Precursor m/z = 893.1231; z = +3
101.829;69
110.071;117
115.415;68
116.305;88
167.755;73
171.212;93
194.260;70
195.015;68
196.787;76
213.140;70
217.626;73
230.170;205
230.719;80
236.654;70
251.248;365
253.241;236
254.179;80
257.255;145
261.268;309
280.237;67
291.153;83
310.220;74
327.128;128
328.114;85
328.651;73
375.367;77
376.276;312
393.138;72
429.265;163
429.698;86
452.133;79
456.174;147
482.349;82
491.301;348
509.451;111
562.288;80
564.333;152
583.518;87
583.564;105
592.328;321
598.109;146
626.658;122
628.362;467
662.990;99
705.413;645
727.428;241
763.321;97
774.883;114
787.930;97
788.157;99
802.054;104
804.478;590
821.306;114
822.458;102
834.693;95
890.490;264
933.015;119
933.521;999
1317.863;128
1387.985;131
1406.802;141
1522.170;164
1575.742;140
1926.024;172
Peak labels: 376.276 -> y1, 491.301 -> y2, 628.362 -> y3, 727.428 -> y4, 890.490 -> y5, 429.265 -> b3, 592.328 -> b4, 705.413 -> b5, 804.478 -> b6, 933.521 -> b7, 564.333 -> a4, 327.128 -> int. PND, 456.174 -> int. EPND, 110.071 -> H immonium, 230.170 -> tag ion
Putative peptide: (+229.16)-AGAYLVEPNDEGENVYVHDK(+229.16), confident
Chemical formula: C113[13C]8H183N27[15N]2O39 | Share of listed intensity explained: 49% | Cleavages seen: 10 of 19 | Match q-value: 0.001 | From protein: Mannose receptor, C type (MGAL_10B077508, A0A8B6DT42) | Species: Mytilus galloprovincialis | Precursor neutral mass: 2676.347 Da | Residues the ladder does not order: A1-A3, P8-V15

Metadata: This one is from Mytilus galloprovincialis. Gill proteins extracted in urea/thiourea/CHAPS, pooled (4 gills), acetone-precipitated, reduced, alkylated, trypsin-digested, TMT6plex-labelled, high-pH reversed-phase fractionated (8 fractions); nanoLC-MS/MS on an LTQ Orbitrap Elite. Sample conditions: run type: fraction series; material: gills; mixed conditions: control, solvent control (acetone) and TDCPP 10 µg/L at 7 and 28 days; extract: high pH reversed-phase peptide fraction; fraction: fraction 2. The proteins were cleaved with trypsin. The mass spectrometer used for acquisition was LTQ Orbitrap Elite.